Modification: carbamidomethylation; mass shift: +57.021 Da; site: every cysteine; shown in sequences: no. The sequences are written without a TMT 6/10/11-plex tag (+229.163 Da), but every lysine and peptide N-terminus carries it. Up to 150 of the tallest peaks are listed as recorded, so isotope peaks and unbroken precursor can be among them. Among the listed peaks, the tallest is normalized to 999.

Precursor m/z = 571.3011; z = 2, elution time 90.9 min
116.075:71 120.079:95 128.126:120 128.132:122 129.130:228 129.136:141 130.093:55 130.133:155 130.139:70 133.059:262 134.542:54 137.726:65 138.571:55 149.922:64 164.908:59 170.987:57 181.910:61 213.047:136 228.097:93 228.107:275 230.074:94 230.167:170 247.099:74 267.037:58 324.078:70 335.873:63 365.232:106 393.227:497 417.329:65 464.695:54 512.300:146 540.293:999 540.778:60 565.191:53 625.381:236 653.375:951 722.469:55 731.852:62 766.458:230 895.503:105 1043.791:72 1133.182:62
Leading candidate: YFLLENN
Match confidence: very high
Molecular formula: C51[13C]4H81N10[15N]O15; Mass error: -12.4 ppm; Explained intensity: 74%; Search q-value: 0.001; From protein: Inactive dipeptidyl peptidase 10 (Dpp10, Q6NXK7); Taxon: Mus musculus; Precursor neutral mass: 1140.588 Da; Peptide ends: one end was not made by the enzyme; Residues the ladder does not order: none
Explained peaks: b2 at 540.293; b3 at 653.375; b1 at 393.227; y1 at 133.059; a3 at 625.381; b4 at 766.458; reporter ion at 129.130; intact tag at 230.167; reporter ion at 130.133; a2 at 512.300; reporter ion at 129.136; reporter ion at 128.132; reporter ion at 128.126; a1 at 365.232; b5 at 895.503; immonium F at 120.079; y2-NH3 at 230.074; y2 at 247.099; reporter ion at 130.139

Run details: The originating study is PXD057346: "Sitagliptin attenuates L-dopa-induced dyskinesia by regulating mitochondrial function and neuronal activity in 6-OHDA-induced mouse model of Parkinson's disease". Species sampled: Mus musculus. The digesting enzyme was trypsin. Tandem mass spectra were obtained on Orbitrap Exploris 240 by means of HCD fragmentation.